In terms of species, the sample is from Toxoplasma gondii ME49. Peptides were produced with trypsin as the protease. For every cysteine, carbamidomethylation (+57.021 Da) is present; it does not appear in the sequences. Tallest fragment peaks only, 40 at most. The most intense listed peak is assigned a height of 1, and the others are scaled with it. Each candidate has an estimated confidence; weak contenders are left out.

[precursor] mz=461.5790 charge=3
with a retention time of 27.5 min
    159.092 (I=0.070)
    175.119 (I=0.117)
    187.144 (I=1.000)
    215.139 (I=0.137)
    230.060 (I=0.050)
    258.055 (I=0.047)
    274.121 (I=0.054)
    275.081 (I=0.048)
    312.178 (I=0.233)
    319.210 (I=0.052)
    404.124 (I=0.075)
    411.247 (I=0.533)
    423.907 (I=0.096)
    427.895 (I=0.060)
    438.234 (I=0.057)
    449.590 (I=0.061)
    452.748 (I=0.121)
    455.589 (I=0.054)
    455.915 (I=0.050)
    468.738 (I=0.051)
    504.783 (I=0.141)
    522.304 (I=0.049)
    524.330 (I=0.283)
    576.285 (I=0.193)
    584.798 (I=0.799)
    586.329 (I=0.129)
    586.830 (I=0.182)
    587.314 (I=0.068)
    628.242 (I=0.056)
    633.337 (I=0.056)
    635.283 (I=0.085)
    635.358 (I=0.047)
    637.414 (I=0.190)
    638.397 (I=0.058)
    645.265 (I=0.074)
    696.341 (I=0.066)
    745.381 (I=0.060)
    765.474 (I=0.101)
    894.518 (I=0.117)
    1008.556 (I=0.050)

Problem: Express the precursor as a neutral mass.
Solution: Mass (neutral) 1381.715 Da, computed as (m/z − 1.00728) × 3.

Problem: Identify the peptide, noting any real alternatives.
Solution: TLCNEQLIVHR (0.99)

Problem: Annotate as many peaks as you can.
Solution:
y(1)	175.119
a(2)	187.144
b(2)	215.139
internal LC	274.121
internal CN	275.081
y(2)	312.178
y(5)++	319.210
internal CNE	404.124
y(3)	411.247
y(10)+++	427.895
y(8)++	504.783
y(4)	524.330
y(9)-NH3++	576.285
y(9)++	584.798
y(5)	637.414
y(6)	765.474
y(7)	894.518
y(8)	1008.556